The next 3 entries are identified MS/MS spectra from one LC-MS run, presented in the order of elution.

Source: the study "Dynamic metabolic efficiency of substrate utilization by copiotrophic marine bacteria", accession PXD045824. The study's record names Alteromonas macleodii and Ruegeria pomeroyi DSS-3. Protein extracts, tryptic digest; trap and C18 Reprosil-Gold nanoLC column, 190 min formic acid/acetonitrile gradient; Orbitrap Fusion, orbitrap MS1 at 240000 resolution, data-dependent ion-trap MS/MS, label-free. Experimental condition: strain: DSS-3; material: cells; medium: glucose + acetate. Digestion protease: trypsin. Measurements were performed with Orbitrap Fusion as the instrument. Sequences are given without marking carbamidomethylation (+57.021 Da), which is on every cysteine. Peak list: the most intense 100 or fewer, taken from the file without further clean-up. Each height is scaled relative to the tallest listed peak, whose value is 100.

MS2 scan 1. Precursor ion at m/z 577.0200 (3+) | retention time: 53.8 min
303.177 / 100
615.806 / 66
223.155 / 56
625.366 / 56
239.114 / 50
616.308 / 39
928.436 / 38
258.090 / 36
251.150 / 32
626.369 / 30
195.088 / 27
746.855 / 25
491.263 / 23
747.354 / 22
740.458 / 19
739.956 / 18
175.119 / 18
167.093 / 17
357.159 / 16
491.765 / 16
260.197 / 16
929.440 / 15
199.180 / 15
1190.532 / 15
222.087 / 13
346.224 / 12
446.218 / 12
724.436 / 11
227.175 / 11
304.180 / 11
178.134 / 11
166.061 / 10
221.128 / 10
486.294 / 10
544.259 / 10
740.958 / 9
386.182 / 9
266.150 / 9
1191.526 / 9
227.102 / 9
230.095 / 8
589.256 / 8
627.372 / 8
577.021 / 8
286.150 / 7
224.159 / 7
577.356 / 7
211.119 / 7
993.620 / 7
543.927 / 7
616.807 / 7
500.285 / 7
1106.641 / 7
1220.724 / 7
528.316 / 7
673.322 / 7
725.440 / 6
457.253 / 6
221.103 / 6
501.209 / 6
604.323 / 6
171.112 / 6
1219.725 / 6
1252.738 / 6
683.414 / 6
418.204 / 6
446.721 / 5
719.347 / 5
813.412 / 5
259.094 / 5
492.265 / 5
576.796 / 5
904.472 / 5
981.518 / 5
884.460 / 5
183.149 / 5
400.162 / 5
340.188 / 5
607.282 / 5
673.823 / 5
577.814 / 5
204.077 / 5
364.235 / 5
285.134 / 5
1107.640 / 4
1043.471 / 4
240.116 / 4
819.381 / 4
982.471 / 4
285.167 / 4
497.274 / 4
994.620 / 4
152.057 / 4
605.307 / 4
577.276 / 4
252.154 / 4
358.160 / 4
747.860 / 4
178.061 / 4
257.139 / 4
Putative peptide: HILIATGGRPVKPEIK [good]
Identified fragments: {"223.155": "a2", "224.159": "a2 isotope", "251.150": "b2", "252.154": "b2 isotope", "260.197": "y2", "346.224": "b3-H2O", "364.235": "b3", "486.294": "y4", "500.285": "b10-NH3 2+", "577.021": "p 3+", "577.356": "p 3+ isotope", "683.414": "y13 2+", "739.956": "y14 2+", "740.458": "y14 2+ isotope", "740.958": "y14 2+ 2nd isotope", "1252.738": "y12"}

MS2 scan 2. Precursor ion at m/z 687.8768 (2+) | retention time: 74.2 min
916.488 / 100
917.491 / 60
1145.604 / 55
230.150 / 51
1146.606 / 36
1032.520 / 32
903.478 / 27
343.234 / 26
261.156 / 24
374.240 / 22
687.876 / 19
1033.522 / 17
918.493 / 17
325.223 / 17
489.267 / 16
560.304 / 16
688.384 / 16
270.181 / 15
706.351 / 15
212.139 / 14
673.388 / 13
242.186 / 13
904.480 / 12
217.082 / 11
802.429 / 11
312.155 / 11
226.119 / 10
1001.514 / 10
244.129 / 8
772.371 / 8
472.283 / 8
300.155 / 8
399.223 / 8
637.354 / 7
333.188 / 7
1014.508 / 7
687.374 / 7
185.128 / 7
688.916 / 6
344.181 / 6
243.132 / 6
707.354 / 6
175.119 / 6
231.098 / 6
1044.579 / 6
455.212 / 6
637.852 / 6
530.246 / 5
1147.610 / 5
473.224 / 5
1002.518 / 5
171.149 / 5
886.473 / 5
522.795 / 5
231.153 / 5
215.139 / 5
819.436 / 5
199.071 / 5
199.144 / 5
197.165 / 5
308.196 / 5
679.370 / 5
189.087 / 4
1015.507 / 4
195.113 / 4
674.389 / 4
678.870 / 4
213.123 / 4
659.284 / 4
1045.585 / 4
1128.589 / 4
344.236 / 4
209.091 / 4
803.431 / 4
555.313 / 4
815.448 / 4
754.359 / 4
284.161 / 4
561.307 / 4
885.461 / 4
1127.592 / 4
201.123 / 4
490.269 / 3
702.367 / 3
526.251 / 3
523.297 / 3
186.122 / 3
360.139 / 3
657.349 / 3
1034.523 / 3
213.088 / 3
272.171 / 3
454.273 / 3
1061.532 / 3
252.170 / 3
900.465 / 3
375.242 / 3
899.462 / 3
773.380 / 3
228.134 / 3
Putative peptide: TKLETELADLNK [firm]
Identified fragments: {"185.128": "int. LA", "212.139": "b2-H2O", "213.088": "int. ET-H2O", "213.123": "b2-NH3", "215.139": "int. LE-CO", "228.134": "int. LN", "230.150": "b2", "231.098": "int. ET", "231.153": "b2 isotope", "242.186": "int. KL", "243.132": "int. LE", "244.129": "y2-NH3", "261.156": "y2", "300.155": "int. LAD", "325.223": "b3-H2O", "343.234": "b3", "344.181": "int. LET", "344.236": "b3 isotope", "360.139": "int. ETE", "374.240": "y3", "375.242": "y3 isotope", "399.223": "b7-H2O 2+", "473.224": "int. LETE", "489.267": "y4", "490.269": "y4 isotope", "555.313": "b5-H2O", "560.304": "y5", "561.307": "y5 isotope", "637.354": "y11 2+", "637.852": "y11 2+ isotope", "673.388": "y6", "674.389": "y6 isotope", "678.870": "p-H2O 2+", "679.370": "p-NH3 2+", "687.876": "p 2+", "688.384": "p 2+ isotope", "702.367": "b6", "802.429": "y7", "803.431": "y7 isotope", "815.448": "b7", "885.461": "y8-H2O", "903.478": "y8", "904.480": "y8 isotope", "1001.514": "b9", "1002.518": "b9 isotope", "1014.508": "y9-H2O", "1015.507": "y9-H2O isotope", "1032.520": "y9", "1033.522": "y9 isotope", "1034.523": "y9 2nd isotope", "1127.592": "y10-H2O", "1128.589": "y10-H2O isotope", "1145.604": "y10", "1146.606": "y10 isotope", "1147.610": "y10 2nd isotope"}

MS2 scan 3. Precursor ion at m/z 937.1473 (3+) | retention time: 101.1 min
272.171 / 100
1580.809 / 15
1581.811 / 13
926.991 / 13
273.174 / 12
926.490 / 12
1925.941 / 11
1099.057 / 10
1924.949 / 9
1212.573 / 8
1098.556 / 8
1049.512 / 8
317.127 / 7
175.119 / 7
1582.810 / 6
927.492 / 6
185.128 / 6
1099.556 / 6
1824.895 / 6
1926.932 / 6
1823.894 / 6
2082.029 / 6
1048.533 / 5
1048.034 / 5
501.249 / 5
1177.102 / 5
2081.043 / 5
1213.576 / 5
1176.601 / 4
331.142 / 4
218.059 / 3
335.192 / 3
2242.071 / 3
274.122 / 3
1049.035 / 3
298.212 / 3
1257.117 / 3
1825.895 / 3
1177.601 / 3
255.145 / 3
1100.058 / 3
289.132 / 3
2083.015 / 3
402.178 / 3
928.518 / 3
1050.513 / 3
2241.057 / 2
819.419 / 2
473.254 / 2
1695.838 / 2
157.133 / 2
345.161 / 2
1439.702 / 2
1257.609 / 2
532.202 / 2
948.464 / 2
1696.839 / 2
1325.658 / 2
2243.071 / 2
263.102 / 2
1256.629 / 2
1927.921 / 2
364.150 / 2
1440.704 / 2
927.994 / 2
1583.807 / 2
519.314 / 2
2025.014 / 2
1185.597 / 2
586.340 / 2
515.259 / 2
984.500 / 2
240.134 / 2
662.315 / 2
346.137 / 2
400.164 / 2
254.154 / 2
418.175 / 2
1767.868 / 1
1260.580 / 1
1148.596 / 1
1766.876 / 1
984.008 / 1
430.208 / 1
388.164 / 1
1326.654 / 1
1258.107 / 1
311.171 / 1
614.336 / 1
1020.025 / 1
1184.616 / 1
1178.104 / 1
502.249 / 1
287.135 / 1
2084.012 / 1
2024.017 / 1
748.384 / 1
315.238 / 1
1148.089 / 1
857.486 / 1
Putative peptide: LAICGVTGADPAQVMTRPAVAETIDPR [good]
Identified fragments: {"157.133": "a2", "175.119": "y1", "185.128": "b2", "218.059": "int. CG", "255.145": "y2-NH3", "272.171": "y2", "273.174": "y2 isotope", "274.122": "int. IC", "298.212": "b3", "317.127": "int. CGV", "331.142": "int. ICG", "345.161": "int. AIC", "402.178": "int. AICG", "418.175": "int. CGVT", "515.259": "b5", "586.340": "a6", "614.336": "b6", "926.490": "y17 2+", "926.991": "y17 2+ isotope", "927.492": "y17 2+ 2nd isotope", "927.994": "y17 2+ 3rd isotope", "984.008": "y18 2+", "1048.034": "y20 2+", "1048.533": "y20 2+ isotope", "1049.035": "y20 2+ 2nd isotope", "1098.556": "y21 2+", "1099.057": "y21 2+ isotope", "1099.556": "y21 2+ 2nd isotope", "1100.058": "y21 2+ 3rd isotope", "1148.089": "y22 2+", "1148.596": "y22 2+ isotope", "1176.601": "y23 2+", "1177.102": "y23 2+ isotope", "1177.601": "y23 2+ 2nd isotope", "1178.104": "y23 2+ 3rd isotope"}